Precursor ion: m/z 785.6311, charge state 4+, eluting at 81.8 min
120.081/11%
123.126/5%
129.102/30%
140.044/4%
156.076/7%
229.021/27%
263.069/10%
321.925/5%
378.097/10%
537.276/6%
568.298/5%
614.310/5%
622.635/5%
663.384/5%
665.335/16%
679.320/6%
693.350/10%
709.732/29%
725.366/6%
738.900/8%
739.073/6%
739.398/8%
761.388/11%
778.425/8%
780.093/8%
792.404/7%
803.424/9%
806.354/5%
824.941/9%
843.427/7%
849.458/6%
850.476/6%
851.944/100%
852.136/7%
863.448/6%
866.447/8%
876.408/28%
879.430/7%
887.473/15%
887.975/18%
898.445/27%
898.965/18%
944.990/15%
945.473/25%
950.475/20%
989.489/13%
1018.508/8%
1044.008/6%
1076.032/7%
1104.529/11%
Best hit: KVQEEFDIDM[Oxidation]DAPETERAAVAIQSQFR
Certainty: 99%
Elemental formula: C134H211N37O48S; Theoretical neutral mass: 3138.4928 Da; Precursor mass error: +0.8 ppm; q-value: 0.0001; Species: Homo sapiens; Order taken from the database: K1-E5, T15-V20, S24-R27
Labelled peaks: 537.276 -> y4, 665.335 -> y5 +Q, 778.425 -> y6 +I, 849.458 -> y7 +A, 738.900 -> y13^2, 803.424 -> y14^2 +E, 851.944 -> y15^2 +P, 568.298 -> y15^3, 887.473 -> y16^2 +A, 944.990 -> y17^2 +D, 1018.508 -> y18^2 +M[Oxidation], 614.310 -> b5, 761.388 -> b6 +F, 876.408 -> b7 +D, 989.489 -> b8 +I, 1104.529 -> b9 +D, 843.427 -> y15-NH3^2, 263.069 -> int DM[Oxidation], 378.097 -> int DM[Oxidation]D, 120.081 -> immonium F, 739.398 -> y13^2 M+1, 887.975 -> y16^2 M+1

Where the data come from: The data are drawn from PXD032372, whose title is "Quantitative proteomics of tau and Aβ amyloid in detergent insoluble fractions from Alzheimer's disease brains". This one is from Homo sapiens. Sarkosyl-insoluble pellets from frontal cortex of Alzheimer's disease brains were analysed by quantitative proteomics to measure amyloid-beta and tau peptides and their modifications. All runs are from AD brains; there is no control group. Conditions of this sample: material: frontal cortex; clinical group: Alzheimer's disease. The protease used was Lys-N. Setup: Orbitrap Eclipse, HCD.